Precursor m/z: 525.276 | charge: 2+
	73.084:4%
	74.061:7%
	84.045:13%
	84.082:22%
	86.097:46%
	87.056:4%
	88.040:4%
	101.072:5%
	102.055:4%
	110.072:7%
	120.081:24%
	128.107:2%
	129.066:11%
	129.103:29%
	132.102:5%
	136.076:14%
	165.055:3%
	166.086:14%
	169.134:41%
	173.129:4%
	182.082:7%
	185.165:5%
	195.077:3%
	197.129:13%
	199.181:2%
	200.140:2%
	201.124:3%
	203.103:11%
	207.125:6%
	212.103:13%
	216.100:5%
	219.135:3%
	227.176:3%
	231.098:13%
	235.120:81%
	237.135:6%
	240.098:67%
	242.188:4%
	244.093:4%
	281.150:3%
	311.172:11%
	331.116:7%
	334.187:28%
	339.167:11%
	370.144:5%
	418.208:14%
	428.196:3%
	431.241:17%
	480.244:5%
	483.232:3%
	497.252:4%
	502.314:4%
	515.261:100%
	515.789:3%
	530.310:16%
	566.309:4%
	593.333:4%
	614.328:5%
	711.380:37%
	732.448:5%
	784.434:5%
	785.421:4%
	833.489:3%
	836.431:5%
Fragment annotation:
a1	84.045
imm(Q)	101.072
imm(H)	110.072
imm(Y)	136.076
y1	182.082
a2	212.103
b2	240.098
y2	281.150
a3	311.172
int VPH	334.187
b3	339.167
y3	418.208
int PVPH	431.241
y4-H2O	497.252
y4	515.261
int PVPHV	530.310
y5	614.328
y6	711.380
Rank 1: [-17.0265]-QQVPVPHVY (almost certain)
Molecular formula: C50H72N12O13
Share of listed intensity explained: 45%
Backbone bonds with an ion: 7 of 8
Species: Homo sapiens

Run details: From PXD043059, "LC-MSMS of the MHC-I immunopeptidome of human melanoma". Sample from Homo sapiens. Experimental condition: extract: MHC class I immunoprecipitated peptides. A protease was not used on the sample before the peptides were measured. Run on orbitrap.